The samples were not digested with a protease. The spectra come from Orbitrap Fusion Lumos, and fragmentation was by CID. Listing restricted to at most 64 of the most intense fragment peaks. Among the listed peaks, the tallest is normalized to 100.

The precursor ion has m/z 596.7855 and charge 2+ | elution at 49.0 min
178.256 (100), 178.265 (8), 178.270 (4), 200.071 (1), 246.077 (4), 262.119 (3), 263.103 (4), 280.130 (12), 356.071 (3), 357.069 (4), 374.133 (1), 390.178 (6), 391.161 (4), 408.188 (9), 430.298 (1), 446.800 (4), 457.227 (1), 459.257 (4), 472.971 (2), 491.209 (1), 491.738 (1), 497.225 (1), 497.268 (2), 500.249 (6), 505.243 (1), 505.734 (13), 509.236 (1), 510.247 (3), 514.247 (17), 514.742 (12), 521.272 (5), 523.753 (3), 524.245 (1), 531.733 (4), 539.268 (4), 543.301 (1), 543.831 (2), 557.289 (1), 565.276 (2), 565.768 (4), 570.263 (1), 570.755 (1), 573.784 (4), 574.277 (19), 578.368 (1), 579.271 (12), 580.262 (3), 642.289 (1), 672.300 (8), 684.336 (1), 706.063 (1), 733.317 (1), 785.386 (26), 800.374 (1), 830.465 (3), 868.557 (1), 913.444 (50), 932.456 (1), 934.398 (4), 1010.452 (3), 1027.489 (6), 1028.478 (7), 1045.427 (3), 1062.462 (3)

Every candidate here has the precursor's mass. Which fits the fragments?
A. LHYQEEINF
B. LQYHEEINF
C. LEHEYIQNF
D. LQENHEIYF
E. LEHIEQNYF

Answer C: LEHEYIQNF. b and y ions matched to peaks: 5 for A, 5 for B, 11 for C, 2 for D and 2 for E.

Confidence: secure, 99%
Identified fragments: y2 at 280.130, y3 at 408.188, y4 at 521.272, y5 at 684.336, b4 at 509.236, b5 at 672.300, b6 at 785.386, b7 at 913.444, b7²⁺ at 457.227, b8 at 1027.489, b8²⁺ at 514.247, y2-H2O at 262.119, y2-NH3 at 263.103, y3-H2O at 390.178, y3-NH3 at 391.161, y8-NH3 at 1062.462, y8-NH3²⁺ at 531.733, b8-NH3 at 1010.452, b8-H2O²⁺ at 505.243, b8-NH3²⁺ at 505.734